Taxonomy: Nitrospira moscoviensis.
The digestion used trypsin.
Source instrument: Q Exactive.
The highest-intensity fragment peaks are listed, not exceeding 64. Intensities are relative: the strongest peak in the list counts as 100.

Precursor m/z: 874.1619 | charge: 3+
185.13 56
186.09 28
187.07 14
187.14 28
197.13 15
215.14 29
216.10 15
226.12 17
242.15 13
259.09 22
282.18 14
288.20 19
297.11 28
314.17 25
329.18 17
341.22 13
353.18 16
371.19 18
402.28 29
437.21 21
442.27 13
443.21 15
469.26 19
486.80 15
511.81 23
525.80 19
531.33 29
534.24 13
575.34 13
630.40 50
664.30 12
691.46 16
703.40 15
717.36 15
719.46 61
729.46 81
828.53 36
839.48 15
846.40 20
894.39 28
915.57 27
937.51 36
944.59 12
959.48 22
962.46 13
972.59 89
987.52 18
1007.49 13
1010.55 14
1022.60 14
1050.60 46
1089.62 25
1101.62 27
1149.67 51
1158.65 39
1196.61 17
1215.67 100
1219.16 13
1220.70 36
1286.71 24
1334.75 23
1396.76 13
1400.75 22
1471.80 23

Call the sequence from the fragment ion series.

Precursor: m/z 874.1619; charge: 3+; neutral mass: 2619.464 Da.

For the y series, read from the C-terminus and start from water plus a proton (19.018):
y? 402.28: +383.26 = an unresolved gap
y? 531.33: +129.05 = E
y? 630.40: +99.07 = V
y? 729.46: +99.06 = V
y? 828.53: +99.07 = V
y? 915.57: +87.04 = S
y? 972.59: +57.02 = G
y? 1101.62: +129.03 = E
y? 1158.65: +57.03 = G
y? 1215.67: +57.02 = G
y? 1286.71: +71.04 = A
y? 1400.75: +114.04 = N
y? 1471.80: +71.05 = A
From the final y ion to the full peptide (MH+): 1148.67 = an unresolved gap

Starting from a proton (1.007), the b series reads from the N-terminus:
b2 185.13: +184.12 = maybe A + L/I; order not shown
b3 314.17: +129.04 = E
b4 443.21: +129.04 = E
b? 937.51: +494.30 = an unresolved gap
b? 1050.60: +113.09 = L/I
b? 1149.67: +99.07 = V
b? 1220.70: +71.03 = A
b? 1334.75: +114.05 = N

Putting the steps together: [184.12 Da]EE[494.30 Da]LVANAGGEGSVVVE[383.26 Da]. This is not a full sequence. I and L are not distinguished.

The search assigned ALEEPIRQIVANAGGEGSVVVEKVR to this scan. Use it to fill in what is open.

AL weighs 184.121, for the gap of 184.12.
PIRQ weighs 494.297, for the gap of 494.30.
KVR weighs 383.264, for the gap of 383.26.
The peptide's calculated mass is 2619.434 Da.

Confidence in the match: probable, 90%
Assigned peaks:
b2: 185.13
internal AN: 186.09
internal GE: 187.07
internal QI: 242.15
internal EE: 259.09
b3: 314.17
internal QIV: 341.22
y3: 402.28
b4: 443.21
b8++: 469.26
y9++: 486.80
b9++: 525.80
y4: 531.33
b10++: 575.34
y5: 630.40
b13++: 703.40
y6: 729.46
y7: 828.53
y8: 915.57
b8: 937.51
y9: 972.59
b20-NH3++: 987.52
a9: 1022.60
b9: 1050.60
y21++: 1089.62
y10: 1101.62
b10: 1149.67
y11: 1158.65
y12: 1215.67
b11: 1220.70
y13: 1286.71
b12: 1334.75
y14: 1400.75
y15: 1471.80